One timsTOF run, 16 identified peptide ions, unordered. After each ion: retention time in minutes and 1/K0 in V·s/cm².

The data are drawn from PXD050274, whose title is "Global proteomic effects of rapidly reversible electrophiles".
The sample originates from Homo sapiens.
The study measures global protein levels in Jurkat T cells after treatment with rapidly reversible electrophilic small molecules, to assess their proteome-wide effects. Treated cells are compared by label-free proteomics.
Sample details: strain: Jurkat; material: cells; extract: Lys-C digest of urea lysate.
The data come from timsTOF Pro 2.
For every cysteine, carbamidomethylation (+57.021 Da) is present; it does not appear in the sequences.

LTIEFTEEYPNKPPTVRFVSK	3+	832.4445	36.0	0.977
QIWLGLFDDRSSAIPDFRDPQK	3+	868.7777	42.9	1.043
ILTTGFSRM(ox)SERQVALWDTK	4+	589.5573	31.7	0.802
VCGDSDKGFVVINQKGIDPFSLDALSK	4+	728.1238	40.8	0.965
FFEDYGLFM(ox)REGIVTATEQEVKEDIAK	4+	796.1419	43.7	1.016
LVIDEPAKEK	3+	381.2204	21.1	0.735
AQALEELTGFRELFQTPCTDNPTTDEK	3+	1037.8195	44.1	1.018
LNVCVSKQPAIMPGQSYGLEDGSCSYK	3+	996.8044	33.0	1.018
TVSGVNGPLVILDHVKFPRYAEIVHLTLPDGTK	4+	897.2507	45.5	1.038
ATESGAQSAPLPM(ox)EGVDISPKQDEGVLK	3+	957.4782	31.0	0.991
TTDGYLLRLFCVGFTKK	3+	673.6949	42.7	0.892
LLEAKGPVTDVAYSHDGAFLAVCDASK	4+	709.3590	34.8	0.952
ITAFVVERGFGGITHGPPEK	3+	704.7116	32.5	0.912
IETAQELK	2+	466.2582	19.8	0.773
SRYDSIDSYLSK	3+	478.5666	29.1	0.728
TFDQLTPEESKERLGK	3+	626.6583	24.5	0.841